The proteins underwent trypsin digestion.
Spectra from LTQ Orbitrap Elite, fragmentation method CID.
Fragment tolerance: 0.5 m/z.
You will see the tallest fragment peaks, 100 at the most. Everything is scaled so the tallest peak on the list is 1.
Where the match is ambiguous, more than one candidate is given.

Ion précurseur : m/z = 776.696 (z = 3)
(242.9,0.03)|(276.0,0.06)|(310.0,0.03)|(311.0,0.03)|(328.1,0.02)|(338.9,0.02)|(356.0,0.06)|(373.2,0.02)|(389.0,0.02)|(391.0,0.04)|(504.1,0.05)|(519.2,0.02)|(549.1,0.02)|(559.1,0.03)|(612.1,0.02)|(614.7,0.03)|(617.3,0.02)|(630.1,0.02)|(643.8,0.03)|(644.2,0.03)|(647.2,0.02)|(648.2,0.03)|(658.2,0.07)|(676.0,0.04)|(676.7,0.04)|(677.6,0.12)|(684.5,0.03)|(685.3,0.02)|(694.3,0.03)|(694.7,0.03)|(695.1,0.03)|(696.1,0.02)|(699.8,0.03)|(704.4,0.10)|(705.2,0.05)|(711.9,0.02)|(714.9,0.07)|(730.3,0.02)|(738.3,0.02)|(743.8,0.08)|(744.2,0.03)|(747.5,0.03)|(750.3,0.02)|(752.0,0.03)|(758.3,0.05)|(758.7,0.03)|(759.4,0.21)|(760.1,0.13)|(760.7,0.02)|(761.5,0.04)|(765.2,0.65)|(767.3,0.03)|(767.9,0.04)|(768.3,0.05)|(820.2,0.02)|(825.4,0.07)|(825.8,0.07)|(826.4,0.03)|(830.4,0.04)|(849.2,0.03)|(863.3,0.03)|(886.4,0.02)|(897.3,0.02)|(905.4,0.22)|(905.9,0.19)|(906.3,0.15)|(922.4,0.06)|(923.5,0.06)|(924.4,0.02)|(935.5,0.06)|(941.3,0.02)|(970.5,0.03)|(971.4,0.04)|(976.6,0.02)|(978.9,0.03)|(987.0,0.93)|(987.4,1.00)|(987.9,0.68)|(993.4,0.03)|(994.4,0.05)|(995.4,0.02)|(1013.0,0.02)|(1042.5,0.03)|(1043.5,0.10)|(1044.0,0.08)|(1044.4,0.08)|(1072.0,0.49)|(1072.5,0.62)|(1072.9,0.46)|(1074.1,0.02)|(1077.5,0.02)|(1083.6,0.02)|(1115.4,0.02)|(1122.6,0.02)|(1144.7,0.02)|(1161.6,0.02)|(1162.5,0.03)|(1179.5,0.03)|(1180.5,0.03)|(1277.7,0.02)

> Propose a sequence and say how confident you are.
GQGIYC[Carbamidomethyl]YVTLMAGHEGSDTLR, probability 99%

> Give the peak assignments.
648.2 → y6
971.4 → y9
905.4 → y16 2+
987.4 → y17 2+
1043.5 → y18 2+
1072.5 → y19 2+
970.5 → b18 2+
759.4 → y7-H2O

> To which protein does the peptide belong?
Acetyl-coenzyme A synthetase (acsA, A0A179BYH1, Rhizobium leguminosarum), residues 563 to 583 (other genes whose proteins hold it: 3).

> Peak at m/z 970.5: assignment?
The peak at m/z 970.5 belongs to b18 2+, i.e. the first 18 residues (GQGIYCYVTLMAGHEGSD), charge 2+.